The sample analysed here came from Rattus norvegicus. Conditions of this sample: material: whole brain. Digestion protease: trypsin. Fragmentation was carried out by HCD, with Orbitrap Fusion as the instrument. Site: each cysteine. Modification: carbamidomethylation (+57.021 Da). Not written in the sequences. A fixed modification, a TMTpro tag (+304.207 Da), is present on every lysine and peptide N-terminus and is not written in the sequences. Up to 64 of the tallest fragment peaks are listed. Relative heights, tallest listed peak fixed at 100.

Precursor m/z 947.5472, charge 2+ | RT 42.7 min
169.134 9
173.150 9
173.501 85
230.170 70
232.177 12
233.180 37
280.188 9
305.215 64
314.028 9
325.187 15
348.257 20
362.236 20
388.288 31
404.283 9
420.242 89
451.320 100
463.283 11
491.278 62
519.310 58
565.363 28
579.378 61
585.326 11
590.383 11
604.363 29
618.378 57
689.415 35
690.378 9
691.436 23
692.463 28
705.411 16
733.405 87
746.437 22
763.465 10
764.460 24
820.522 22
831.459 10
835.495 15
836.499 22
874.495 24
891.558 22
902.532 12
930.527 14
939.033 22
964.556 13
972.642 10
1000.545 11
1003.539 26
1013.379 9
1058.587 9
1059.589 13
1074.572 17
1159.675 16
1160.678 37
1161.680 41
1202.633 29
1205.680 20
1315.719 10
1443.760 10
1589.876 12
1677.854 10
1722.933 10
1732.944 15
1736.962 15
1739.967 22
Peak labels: 451.32 y1 | 420.24 b1 | 305.22 whole tag | 579.38 y2 | 519.31 b2 | 618.38 b3 | 689.42 b4 | 1202.63 b9 | 692.46 y3 | 1003.54 b7 | 874.50 b6 | 746.44 b5 | 891.56 y5 | 820.52 y4 | 939.03 precursor-17(2+) | 1205.68 y8 | 1074.57 b8 | 590.38 a3 | 1315.72 b10
Match: DVVAGQEAQIQK
Probability: 0.99
PTMs: only the fixed ones; Calculated mass: 1893.0817 Da; Error: -1.0 ppm; Backbone bonds with an ion: 11 of 11; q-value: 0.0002; Taxon: Rattus norvegicus